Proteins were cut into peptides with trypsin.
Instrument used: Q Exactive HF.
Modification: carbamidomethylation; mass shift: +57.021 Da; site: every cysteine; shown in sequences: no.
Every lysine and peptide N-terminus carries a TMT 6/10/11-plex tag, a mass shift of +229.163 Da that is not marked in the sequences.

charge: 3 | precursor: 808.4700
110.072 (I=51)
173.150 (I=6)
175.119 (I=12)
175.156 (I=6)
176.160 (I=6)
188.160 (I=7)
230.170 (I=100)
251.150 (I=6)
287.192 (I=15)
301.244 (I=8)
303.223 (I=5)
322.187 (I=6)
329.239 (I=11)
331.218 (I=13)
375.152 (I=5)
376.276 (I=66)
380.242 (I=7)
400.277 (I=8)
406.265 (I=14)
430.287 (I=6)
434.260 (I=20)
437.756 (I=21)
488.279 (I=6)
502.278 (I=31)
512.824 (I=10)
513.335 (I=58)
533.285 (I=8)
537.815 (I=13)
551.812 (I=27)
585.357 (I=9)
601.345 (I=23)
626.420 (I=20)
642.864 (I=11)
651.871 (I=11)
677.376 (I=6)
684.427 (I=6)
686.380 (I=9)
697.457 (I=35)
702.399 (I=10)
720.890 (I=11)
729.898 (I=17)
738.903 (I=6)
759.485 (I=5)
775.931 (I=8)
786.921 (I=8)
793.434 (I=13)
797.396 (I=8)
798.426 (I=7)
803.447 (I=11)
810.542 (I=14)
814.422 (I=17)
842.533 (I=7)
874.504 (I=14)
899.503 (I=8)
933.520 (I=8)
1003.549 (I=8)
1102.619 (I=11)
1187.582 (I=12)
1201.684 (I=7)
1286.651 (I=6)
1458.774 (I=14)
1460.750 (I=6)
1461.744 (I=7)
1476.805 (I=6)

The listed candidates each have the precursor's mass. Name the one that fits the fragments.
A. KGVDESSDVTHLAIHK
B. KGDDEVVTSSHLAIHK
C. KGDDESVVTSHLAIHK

Option B. Series b and y, matched ions: 9 for A, 18 for B and 14 for C.

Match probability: 0.99
Fragment ions: 376.276 y(1), 513.335 y(2), 626.420 y(3), 697.457 y(4), 810.542 y(5), 759.485 b(3), 380.242 b(3)(2+), 874.504 b(4), 437.756 b(4)(2+), 1003.549 b(5), 502.278 b(5)(2+), 1102.619 b(6), 551.812 b(6)(2+), 1201.684 b(7), 601.345 b(7)(2+), 651.871 b(8)(2+), 1476.805 b(10), 738.903 b(10)(2+), 642.864 b(8)-H2O(2+), 686.380 b(9)-H2O(2+), 1458.774 b(10)-H2O, 729.898 b(10)-H2O(2+), 798.426 b(11)-H2O(2+), 251.150 int(HL), 322.187 int(HLA), 110.072 H immonium, 230.170 tag ion